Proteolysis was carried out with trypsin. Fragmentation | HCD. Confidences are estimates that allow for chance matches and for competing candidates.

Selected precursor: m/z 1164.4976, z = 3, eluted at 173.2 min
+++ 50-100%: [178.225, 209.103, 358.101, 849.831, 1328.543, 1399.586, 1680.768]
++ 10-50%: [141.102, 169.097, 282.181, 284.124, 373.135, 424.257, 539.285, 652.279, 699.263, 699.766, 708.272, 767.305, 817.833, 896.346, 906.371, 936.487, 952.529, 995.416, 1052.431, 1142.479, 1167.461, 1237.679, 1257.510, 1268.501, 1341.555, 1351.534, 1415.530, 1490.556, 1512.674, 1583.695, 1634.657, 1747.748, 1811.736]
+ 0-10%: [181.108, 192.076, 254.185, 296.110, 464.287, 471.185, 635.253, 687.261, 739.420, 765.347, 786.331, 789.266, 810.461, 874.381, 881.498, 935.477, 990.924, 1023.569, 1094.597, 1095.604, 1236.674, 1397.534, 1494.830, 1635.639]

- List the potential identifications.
  AHC(mmts)LSEVEHDTM(ox)PADLPAIAADFVEDQEVC(mmts)K
Conf.: 0.99

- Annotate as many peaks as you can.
  849.831  b15++
1680.768  y15
209.103  b2
1399.586  y12
1328.543  y11
358.101  b3
1415.530  b12
906.371  b16++
1257.510  y10
169.097  int. PA
708.272  b12++
1512.674  y13
284.124  int. PAD
282.181  int. LPA
1142.479  y9
652.279  y5
896.346  y7
995.416  y8
1351.534  b12-CH4SO
1811.736  b16
1747.748  b16-CH4SO
1052.431  b9
767.305  y6
699.766  b12-H2O++ isotope
1583.695  y14
1167.461  b10
141.102  int. PA-CO
539.285  int. PAIAAD
1268.501  b11
373.135  int. EDQ
699.263  b12-H2O++
424.257  int. PAIAA
1634.657  b15-CH4SO
471.185  b4
635.253  y5-NH3
296.110  y2
687.261  b6
786.331  b7
181.108  a2
1397.534  b12-H2O

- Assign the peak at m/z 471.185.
  The peak at m/z 471.185 is the ion b4, which here means the first 4 residues (AHCL), charge 1+.

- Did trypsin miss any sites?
  Zero.